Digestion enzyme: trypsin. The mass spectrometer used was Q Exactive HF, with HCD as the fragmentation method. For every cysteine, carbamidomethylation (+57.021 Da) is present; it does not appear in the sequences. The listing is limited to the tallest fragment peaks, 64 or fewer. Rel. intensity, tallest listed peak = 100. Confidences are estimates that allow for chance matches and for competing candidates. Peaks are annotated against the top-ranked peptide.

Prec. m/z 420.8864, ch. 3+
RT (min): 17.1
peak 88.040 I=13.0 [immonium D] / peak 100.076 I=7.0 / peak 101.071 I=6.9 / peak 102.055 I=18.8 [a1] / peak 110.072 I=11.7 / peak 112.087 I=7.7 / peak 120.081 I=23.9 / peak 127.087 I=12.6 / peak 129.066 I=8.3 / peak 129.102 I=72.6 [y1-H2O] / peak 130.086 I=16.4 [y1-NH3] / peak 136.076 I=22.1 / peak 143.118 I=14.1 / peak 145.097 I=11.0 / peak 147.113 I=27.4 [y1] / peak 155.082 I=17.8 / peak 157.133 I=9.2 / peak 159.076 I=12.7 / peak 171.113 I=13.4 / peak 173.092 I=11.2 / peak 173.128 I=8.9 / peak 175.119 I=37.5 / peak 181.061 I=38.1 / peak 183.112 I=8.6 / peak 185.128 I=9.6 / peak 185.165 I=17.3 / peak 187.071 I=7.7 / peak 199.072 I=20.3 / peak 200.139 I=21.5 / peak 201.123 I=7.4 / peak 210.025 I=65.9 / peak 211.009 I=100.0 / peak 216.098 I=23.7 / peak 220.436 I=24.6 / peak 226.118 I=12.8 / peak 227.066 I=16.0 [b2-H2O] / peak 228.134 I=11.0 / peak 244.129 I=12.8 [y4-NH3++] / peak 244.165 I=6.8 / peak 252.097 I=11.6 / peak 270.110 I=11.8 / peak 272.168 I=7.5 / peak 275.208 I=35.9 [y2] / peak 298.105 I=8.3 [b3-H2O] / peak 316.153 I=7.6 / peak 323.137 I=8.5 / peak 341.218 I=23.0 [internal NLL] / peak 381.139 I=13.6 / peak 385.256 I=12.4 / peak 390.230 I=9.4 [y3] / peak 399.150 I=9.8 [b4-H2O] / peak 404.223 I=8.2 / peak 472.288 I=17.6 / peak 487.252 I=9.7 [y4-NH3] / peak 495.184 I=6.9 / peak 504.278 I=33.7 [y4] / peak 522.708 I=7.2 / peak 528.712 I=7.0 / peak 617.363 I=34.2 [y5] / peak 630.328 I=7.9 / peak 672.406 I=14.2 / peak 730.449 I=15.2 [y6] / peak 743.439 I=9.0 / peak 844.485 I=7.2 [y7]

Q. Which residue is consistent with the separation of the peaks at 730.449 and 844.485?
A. Observed 114.036, residue mass 114.043, matched to asparagine (N).

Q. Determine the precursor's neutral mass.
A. The m/z less the proton mass (1.00728), all multiplied by 3, is 1259.637 Da.

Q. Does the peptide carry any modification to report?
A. No.

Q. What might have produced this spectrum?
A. EDATNLLNDKK
Assignment confidence: 0.99